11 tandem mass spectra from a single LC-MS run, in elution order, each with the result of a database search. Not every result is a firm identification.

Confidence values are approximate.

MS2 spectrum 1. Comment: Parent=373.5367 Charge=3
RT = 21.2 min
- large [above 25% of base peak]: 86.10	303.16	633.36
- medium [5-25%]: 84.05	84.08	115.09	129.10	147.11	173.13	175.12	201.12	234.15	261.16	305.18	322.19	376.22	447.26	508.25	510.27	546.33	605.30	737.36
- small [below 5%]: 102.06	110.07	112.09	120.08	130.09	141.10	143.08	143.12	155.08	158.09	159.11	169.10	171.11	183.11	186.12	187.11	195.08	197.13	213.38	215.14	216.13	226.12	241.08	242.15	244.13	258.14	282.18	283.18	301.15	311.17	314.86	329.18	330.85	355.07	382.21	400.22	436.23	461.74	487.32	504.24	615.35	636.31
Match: VPK[+57.0215]TAENFR
Posterior probability: 40%
Other candidates: none close
Matched peaks: immonium E-H2O (84.05); immonium E (102.06); immonium R-NH3 (112.09); immonium F (120.08); y1-NH3 (158.09); y1 (175.12); b3-NH3++ (183.11); b2 (197.13); b4++ (242.15); y2 (322.19); y3 (436.23); y7++ (461.74); y8++ (510.27); y5 (636.31); y6 (737.36)

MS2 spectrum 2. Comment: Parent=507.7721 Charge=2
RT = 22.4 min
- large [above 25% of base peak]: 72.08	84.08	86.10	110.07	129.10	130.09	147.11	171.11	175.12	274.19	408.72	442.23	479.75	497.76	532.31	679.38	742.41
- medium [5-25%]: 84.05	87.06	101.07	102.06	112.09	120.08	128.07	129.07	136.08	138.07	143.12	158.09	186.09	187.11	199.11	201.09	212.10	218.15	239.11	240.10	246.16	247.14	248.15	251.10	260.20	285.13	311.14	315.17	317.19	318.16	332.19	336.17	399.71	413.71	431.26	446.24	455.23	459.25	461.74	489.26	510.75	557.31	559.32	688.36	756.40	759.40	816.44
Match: PTHFTVNAK
Posterior probability: 99%
Other candidates: none close
Modified residues: none | Theoretical neutral mass: 1013.5294 Da | Precursor mass error: +0.2 ppm | Intensity explained: 50% | Bond coverage: 8 of 8 | Source protein: Filamin-A (FLNA, P21333) | Location: 892-900
Matched peaks: immonium V (72.08); immonium K-NH3 (84.08); immonium N (87.06); immonium H (110.07); immonium F (120.08); y1-H2O (129.10); y1-NH3 (130.09); y1 (147.11); a2 (171.11); b2 (199.11); y2 (218.15); y3-NH3 (315.17); b3-H2O (318.16); y3 (332.19); b3 (336.17); y7-H2O++ (399.71); y7++ (408.72); y4 (431.26); y8++ (459.25); y5 (532.31); y6 (679.38); y7 (816.44)

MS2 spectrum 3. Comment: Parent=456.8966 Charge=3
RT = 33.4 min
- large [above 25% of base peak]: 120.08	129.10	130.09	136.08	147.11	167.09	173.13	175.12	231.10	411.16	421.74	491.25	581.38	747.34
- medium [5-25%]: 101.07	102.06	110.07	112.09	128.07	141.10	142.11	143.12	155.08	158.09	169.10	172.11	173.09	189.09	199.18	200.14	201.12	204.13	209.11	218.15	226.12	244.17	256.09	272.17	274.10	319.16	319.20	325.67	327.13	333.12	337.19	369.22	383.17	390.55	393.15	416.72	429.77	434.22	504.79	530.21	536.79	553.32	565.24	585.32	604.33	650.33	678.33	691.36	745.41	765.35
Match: [+57.0215]-SEHPGLSIGDTAK
Posterior probability: 70%
Other candidates: none close
Matched peaks: immonium E (102.06); immonium H (110.07); y1-H2O (129.10); y1-NH3 (130.09); y1 (147.11); y2-H2O (200.14); y2-NH3 (201.12); y4-NH3++ (209.11); y2 (218.15); b2-H2O (256.09); b2 (274.10); y3 (319.20); b3-H2O (393.15); b3 (411.16); y4 (434.22); y5 (491.25); b5 (565.24); y6 (604.33); a6 (650.33); b6 (678.33); y7 (691.36); b7-H2O (747.34); b7 (765.35)

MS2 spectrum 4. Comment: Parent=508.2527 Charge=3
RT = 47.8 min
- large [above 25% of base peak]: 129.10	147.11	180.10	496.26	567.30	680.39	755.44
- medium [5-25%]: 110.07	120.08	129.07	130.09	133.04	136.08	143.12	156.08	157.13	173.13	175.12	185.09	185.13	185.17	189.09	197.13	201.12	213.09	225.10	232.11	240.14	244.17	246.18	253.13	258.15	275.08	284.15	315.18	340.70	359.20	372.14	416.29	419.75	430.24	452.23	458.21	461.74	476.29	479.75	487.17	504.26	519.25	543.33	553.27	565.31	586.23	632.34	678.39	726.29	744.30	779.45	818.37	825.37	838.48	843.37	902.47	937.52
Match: DPNC[+57.0215]VGTVLASRPH
Posterior probability: 99%
Other candidates: none close
Modified residues: carbamidomethylation on C4 | Theoretical neutral mass: 1521.7358 Da | Precursor mass error: +0.3 ppm | Intensity explained: 52% | Bond coverage: 9 of 13 | Source protein: DAZ-associated protein 1 (DAZAP1, Q96EP5) | Location: 60-73 | Cleavage: one end was not made by the enzyme
Matched peaks: immonium H (110.07); immonium C(cam) (133.04); y1 (156.08); internal-LA-CO (157.13); internal-TV-CO (173.13); a2 (185.09); internal-LA (185.13); internal-TV (201.12); b2 (213.09); internal-VGT-H2O (240.14); y2 (253.13); internal-VGT (258.15); internal-NC[+57.0215] (275.08); y5++ (284.15); internal-ASR (315.18); y6++ (340.70); internal-PNC[+57.0215] (372.14); b4 (487.17); y4 (496.26); y5 (567.30); b5 (586.23); y6 (680.39); b7-H2O (726.29); b7 (744.30); y7 (779.45); b8-H2O (825.37); b8 (843.37); y9 (937.52)

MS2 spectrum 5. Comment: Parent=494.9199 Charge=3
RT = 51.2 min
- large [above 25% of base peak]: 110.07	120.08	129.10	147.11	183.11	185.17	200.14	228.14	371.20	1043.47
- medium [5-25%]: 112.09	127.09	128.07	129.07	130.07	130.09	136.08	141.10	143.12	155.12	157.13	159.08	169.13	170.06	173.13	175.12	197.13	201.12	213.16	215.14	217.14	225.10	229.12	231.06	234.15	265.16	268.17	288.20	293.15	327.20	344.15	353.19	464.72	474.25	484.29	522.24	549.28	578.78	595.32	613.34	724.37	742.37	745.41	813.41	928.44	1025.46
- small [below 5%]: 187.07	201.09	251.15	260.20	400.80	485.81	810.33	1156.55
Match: NLVLDDAEEIHSK
Posterior probability: 99%
Other candidates: none close
Modified residues: none | Theoretical neutral mass: 1481.7362 Da | Precursor mass error: +1.1 ppm | Intensity explained: 66% | Bond coverage: 11 of 12 | Source protein: Small nuclear ribonucleoprotein E (SNRPE, P62304) | Location: 55-67 | Cleavage: one end was not made by the enzyme
Matched peaks: immonium H (110.07); y1-H2O (129.10); y1-NH3 (130.09); y1 (147.11); internal-DA-CO (159.08); internal-LV-CO (185.17); internal-DA (187.07); a2 (200.14); internal-AE (201.09); internal-LD-CO (201.12); internal-LV (213.16); internal-HS (225.10); b2 (228.14); internal-LD (229.12); internal-DD (231.06); y2 (234.15); internal-IH (251.15); b3 (327.20); internal-LDD (344.15); y3-H2O (353.19); y3 (371.20); y8++ (464.72); y4 (484.29); y9++ (522.24); y10++ (578.78); y5-H2O (595.32); y5 (613.34); y6-H2O (724.37); y6 (742.37); y7 (813.41); y8 (928.44); y9-H2O (1025.46); y9 (1043.47); y10 (1156.55)

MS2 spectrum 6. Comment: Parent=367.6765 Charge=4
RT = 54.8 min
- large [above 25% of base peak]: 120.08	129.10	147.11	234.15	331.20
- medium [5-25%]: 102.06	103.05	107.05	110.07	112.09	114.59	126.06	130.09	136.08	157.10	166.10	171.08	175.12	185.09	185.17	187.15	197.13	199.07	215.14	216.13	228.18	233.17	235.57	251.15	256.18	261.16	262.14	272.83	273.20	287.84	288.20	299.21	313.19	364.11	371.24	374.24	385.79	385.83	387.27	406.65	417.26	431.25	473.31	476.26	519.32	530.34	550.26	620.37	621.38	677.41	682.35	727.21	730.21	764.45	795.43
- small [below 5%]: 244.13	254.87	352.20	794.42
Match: RVC[+57.0215]EEIAIIPSK and an iron(III) ion in place of three protons (+52.911 Da), position not fixed by the fragments
Posterior probability: 40%
Other candidates: none close
Matched peaks: immonium E (102.06); immonium R-NH3 (112.09); y1-H2O (129.10); y1-NH3 (130.09); y1 (147.11); y3-H2O++ (157.10); y3++ (166.10); y2-H2O (216.13); a2 (228.18); y2 (234.15); b2 (256.18); y3-H2O (313.19); y3 (331.20); b5++ (364.11); b5 (727.21)

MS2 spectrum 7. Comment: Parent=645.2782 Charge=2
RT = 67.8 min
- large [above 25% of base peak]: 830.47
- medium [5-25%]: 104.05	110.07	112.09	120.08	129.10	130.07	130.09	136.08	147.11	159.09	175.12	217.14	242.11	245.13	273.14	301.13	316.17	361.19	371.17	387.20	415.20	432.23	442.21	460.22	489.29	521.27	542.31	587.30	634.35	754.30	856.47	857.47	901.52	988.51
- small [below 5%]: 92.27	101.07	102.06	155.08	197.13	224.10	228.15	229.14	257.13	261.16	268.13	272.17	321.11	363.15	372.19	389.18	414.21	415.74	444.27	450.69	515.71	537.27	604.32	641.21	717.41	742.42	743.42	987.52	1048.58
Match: RAPFDLFENK and an iron(III) ion in place of three protons (+52.911 Da), position not fixed by the fragments
Posterior probability: 40%
Other candidates: none close
Matched peaks: immonium E (102.06); immonium R-NH3 (112.09); immonium F (120.08); y1-H2O (129.10); y1-NH3 (130.09); y1 (147.11); b2 (228.15); y2 (261.16); y3-H2O (372.19); b7++ (450.69); y4 (537.27)

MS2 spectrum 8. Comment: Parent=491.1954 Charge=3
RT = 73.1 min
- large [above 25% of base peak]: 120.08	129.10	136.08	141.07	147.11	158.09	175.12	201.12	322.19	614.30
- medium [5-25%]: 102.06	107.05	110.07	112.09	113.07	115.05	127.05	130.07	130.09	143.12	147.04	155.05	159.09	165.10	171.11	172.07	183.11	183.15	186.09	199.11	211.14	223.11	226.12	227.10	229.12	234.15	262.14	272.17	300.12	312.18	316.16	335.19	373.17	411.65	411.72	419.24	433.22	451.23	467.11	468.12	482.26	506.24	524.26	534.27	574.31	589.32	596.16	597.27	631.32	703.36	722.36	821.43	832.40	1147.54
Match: NAVEEYVYEFR and an iron(III) ion in place of three protons (+52.911 Da), position not fixed by the fragments
Posterior probability: 90%
Other candidates: none close
Source protein: Heat shock protein 105 kDa (HSPH1, Q92598) | Location: 636-646
Matched peaks: immonium E (102.06); immonium R-NH3 (112.09); immonium F (120.08); immonium Y (136.08); internal-AV-CO (143.12); a2 (158.09); internal-AV (171.11); y1 (175.12); b2 (186.09); y3++ (226.12); y2 (322.19); y3-H2O (433.22); y3 (451.23); b4 (467.11); b5 (596.16); y4-NH3 (597.27); y4 (614.30)

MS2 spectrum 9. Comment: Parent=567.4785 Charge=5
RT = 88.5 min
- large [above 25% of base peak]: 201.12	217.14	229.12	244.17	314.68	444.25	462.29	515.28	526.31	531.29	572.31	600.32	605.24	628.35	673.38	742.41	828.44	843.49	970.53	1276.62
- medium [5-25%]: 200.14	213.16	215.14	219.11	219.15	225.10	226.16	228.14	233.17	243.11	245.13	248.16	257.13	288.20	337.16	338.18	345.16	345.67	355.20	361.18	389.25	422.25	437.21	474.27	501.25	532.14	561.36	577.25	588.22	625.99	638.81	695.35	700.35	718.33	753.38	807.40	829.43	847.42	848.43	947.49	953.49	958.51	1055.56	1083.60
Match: GAHN[-17.0265]GQGLGNAFLSHISAC[+57.0215]DGIFHLTR
Posterior probability: 25%
Other candidates: GAHNGQ[-17.0265]GLGNAFLSHISAC[+57.0215]DGIFHLTR [15%]
Matched peaks (best match): internal-GLG (228.14); internal-GQG (243.11); internal-LSH (338.18); y3 (389.25); y7++ (422.25); y4 (526.31); a7 (577.25); b7-NH3 (588.22); b7 (605.24); y11++ (638.81); y5 (673.38); y12++ (695.35); b8 (718.33); y14++ (807.40); y7 (843.49); y8 (958.51); y11 (1276.62)

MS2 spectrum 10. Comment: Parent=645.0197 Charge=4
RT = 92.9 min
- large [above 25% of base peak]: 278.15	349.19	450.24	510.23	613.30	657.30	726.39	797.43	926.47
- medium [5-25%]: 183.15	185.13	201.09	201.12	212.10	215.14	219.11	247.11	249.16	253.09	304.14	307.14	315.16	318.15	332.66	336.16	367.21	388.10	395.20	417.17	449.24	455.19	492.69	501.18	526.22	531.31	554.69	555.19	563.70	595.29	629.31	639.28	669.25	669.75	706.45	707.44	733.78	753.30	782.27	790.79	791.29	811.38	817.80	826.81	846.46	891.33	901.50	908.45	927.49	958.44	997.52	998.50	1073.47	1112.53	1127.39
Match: GSIHDFPGFDPNQDAEALYTAMK plus an iron(III) ion in place of three protons (+52.911 Da), site not determined
Posterior probability: 90%
Other candidates: none close
Source protein: Annexin A6 (ANXA6, P08133) | Location: 12-34
Matched peaks: internal-AL (185.13); internal-AE (201.09); internal-SI (201.12); internal-PN (212.10); internal-HD (253.09); y2 (278.15); internal-YTA-H2O (318.15); internal-YTA (336.16); y3 (349.19); a4 (367.21); b4 (395.20); internal-ALYT (449.24); y4 (450.24); internal-PNQD (455.19); b5 (510.23); b10-H2O++ (554.69); b10++ (563.70); y5-H2O (595.29); y5 (613.30); a6 (629.31); b6 (657.30); b12++ (669.25); y6 (726.39); b14-NH3++ (782.27); b14++ (790.79); b14++ iso1 (791.29); y7 (797.43); b8 (811.38); b15-NH3++ (817.80); y8-H2O (908.45); y8 (926.47); b9 (958.44); y10 (1112.53)

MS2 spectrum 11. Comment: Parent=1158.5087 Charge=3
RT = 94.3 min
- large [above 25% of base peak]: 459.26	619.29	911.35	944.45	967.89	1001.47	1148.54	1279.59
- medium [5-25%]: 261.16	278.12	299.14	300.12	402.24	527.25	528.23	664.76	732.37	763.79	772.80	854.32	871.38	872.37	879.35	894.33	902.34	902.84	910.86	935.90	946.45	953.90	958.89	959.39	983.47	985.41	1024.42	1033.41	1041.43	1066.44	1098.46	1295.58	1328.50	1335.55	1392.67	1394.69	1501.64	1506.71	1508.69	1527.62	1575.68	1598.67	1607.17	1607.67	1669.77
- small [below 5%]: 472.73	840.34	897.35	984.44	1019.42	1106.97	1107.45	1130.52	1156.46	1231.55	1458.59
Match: LFPN[+0.9840]SLDQTDM[+15.9949]HGDSEYNIMFGPDIC[+57.0215]GPGTK
Posterior probability: 25%
Other candidates: LFPNSLDQ[+0.9840]TDM[+15.9949]HGDSEYNIMFGPDIC[+57.0215]GPGTK [25%]; LFPNSLDQTDM[+15.9949]HGDSEYNIMFGPDIC[+57.0215]GPGTK at M+1 [25%]
Matched peaks (best match): b2 (261.16); internal-YN (278.12); internal-PN[+0.9840]S (300.12); y4 (402.24); y5 (459.26); y9++ (472.73); internal-PN[+0.9840]SLD (528.23); y6 (619.29); y7 (732.37); y9 (944.45); y10-H2O (983.47); y10-NH3 (984.44); y10 (1001.47); b18++ (1041.43); y11 (1148.54); y12 (1279.59); y13 (1392.67); y14 (1506.71); y29-NH3++ (1598.67); y29++ (1607.17); y29++ iso1 (1607.67); y15 (1669.77)

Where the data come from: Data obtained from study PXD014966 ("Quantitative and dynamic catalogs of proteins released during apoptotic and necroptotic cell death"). Species: Homo sapiens. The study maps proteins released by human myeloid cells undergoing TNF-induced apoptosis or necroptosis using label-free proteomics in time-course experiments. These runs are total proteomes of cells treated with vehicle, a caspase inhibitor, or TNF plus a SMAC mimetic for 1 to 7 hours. Urea denaturation and sonication, DTT reduction, iodoacetamide alkylation, LysC/trypsin overnight digestion, C18 StageTip cleanup; label-free LC-MS/MS on Orbitrap instruments. Conditions of this sample: time: 7 h; method: label-free. Digestion was done with trypsin. Fragmentation by HCD.